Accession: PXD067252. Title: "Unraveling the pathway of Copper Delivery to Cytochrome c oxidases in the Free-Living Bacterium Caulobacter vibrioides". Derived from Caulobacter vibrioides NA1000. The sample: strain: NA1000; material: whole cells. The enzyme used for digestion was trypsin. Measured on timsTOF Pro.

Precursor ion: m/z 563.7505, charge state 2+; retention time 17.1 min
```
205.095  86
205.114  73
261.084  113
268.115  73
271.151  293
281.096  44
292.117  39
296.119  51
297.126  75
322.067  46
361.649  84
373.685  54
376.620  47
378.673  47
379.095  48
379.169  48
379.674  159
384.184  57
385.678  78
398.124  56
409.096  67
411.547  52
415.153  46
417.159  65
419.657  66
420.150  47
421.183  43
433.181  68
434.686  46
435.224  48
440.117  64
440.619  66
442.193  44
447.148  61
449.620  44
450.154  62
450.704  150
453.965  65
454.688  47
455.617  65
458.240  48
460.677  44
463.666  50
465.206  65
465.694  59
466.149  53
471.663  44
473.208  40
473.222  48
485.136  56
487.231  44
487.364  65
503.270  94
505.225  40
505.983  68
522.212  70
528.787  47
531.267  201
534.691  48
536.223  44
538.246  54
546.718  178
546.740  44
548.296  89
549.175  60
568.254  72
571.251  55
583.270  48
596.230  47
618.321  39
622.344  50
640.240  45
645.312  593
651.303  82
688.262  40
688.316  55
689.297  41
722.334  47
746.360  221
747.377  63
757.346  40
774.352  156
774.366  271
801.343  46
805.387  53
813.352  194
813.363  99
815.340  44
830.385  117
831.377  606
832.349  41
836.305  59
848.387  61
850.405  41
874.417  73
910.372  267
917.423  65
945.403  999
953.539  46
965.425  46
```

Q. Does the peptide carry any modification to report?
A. No, none to report.

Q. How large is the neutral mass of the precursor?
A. Using (m/z − 1.00728) × 2, the mass is 1125.486 Da.

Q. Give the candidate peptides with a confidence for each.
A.
* GGRPYNEGNY (99%)

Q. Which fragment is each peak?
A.
296.119  y2
596.230  y5
271.151  b3
531.267  b5
645.312  b6
774.352  b7
831.377  b8
945.403  b9
473.208  b9++
378.673  b7-H2O++
379.169  b7-NH3++
813.363  b8-H2O
503.270  a5
746.360  a7
917.423  a9
415.153  int. NEGN

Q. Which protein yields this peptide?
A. Stalk cross-band protein StpA (stpA, A0A0H3CCF8), residues 524 to 533.

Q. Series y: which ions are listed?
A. y2 and y5.